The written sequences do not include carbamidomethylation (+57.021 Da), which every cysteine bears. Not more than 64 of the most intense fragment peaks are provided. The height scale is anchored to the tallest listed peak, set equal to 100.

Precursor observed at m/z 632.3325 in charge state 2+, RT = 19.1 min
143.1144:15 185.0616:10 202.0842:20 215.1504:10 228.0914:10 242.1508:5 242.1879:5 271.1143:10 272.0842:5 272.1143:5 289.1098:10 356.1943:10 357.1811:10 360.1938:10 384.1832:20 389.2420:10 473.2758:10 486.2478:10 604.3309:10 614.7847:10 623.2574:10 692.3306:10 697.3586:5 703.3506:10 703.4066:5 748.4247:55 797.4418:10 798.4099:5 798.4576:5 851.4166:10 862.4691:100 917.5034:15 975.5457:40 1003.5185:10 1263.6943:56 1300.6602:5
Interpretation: SNSINPYVELK
P(correct): 99%
PTMs: none
Precursor error: -0.2 ppm
Backbone bonds with an ion: 5 of 10
Precursor neutral mass: 1262.650 Da
Residues whose order the peaks leave open: S1-N2, P6-V8, E9-K11
Fragment assignments:
862.4691,y7
748.4247,y6
975.5457,y8
202.0842,b2
384.1832,b4-H2O
289.1098,b3
360.1938,int PYV
389.2420,y3
242.1879,y2-H2O
272.0842,b3-NH3

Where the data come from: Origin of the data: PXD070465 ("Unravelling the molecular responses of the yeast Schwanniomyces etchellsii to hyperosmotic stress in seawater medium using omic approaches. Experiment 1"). The sample: organism: Schwanniomyces etchellsii; strain: CECT 11406; material: yeast cells. Cleaved with trypsin. The mass spectrometer used for acquisition was TripleTOF 6600+.